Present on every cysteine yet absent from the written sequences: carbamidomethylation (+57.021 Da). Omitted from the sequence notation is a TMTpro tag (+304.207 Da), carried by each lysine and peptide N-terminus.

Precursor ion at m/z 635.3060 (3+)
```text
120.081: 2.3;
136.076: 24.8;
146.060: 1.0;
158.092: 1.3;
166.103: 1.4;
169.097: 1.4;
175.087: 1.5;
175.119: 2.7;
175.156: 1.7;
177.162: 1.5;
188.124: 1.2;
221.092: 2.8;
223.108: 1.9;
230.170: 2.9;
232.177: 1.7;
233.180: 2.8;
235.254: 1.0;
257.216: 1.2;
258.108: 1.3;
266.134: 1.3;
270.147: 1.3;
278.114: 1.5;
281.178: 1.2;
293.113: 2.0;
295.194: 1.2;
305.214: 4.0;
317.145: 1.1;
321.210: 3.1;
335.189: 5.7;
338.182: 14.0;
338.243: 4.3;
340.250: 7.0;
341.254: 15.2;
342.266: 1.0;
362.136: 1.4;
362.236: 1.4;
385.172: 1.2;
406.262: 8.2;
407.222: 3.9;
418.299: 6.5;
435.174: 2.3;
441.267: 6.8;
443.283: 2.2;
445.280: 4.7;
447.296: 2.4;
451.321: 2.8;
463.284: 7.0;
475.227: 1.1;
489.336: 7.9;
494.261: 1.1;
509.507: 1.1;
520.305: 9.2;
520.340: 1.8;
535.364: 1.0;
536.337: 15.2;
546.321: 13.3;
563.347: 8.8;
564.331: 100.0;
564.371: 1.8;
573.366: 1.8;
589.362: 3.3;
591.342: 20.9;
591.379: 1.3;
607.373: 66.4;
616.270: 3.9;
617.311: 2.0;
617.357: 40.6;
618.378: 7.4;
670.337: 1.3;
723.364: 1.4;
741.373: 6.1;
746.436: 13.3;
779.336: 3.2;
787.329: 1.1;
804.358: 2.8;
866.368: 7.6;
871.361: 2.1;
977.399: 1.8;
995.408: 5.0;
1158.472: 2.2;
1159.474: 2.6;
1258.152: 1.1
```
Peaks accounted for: 136.08: imm. Y, 158.09: y1-NH3, 175.12: y1, 305.21: intact tag, 338.18: y2, 418.30: b1, 489.34: b2, 616.27: y4, 618.38: b3, 746.44: b4, 779.34: y5, 866.37: y6, 977.40: y7-H2O, 995.41: y7, 1158.47: y8, 1159.47: y8 13C
Leading candidate: IAEQYESYYDYR (near certain, 99%)
Modifications: only the fixed ones; Mass error: +0.1 ppm; Share of listed intensity explained: 20%; Backbone bonds with an ion: 10 of 11; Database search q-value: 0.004; Taxon: Mus musculus; Precursor neutral mass: 1902.896 Da; Residues the ladder does not order: Y9-D10

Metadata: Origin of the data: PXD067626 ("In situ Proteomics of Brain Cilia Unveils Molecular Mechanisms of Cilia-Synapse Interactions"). The sample was taken from Mus musculus. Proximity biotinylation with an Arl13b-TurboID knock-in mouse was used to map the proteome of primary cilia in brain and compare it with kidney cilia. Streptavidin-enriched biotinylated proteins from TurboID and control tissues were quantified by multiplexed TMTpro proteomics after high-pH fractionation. Experimental condition: extract: streptavidin-enriched biotinylated proteins; fraction: fraction 3. Proteins were digested with trypsin. Fragmentation was carried out by HCD.